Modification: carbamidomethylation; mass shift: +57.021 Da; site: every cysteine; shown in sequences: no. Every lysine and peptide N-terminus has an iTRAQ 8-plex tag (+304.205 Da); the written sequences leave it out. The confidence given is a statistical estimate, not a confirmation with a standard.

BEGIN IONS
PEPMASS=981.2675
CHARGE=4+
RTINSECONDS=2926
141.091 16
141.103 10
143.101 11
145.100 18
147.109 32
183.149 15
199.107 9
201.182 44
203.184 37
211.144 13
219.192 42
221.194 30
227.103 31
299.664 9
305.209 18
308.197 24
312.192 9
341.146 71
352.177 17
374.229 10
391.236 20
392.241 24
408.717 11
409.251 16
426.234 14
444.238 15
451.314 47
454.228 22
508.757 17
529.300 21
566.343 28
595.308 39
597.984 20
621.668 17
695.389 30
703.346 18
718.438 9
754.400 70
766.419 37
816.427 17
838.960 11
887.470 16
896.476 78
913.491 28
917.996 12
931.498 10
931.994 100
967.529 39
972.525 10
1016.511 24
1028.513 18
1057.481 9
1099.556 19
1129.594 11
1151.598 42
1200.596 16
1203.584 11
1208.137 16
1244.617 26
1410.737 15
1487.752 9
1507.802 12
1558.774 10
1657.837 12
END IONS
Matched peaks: 451.314: y1 | 566.343: y2 | 695.389: y3 | 766.419: y4 | 913.491: y5 | 1028.513: y6 | 1099.556: y7 | 1200.596: y8 | 1410.737: y10 | 1507.802: y11 | 754.400: y11++ | 392.241: b1 | 529.300: b2 | 1151.598: b15++ | 1208.137: b16++ | 896.476: y5-NH3 | 972.525: b12-H2O++ | 308.197: int(LPP) | 312.192: int(PLT) | 341.146: int(PEN) | 454.228: int(IPEN) | 595.308: int(PPLTAD) | 305.209: cleaved tag
Call: SHCIAEVEKDAIPENLPPLTADFAEDK (prob. 0.99)
Mods: only the fixed ones
Theoretical neutral mass: 3921.0598 Da
Intensity explained: 46%
Backbone bonds with an ion: 13 of 26
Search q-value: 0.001
Species: Bos taurus
Precursor neutral mass: 3921.041 Da

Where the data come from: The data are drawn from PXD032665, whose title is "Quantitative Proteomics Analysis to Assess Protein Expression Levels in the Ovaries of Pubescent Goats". The sample was obtained from Capra hircus. Conditions of this sample: strain: Anhui white goat; material: ovary; itraq mix: prepubertal and pubertal ovaries. Enzymatic digestion was performed using trypsin. Recorded on Q Exactive HF.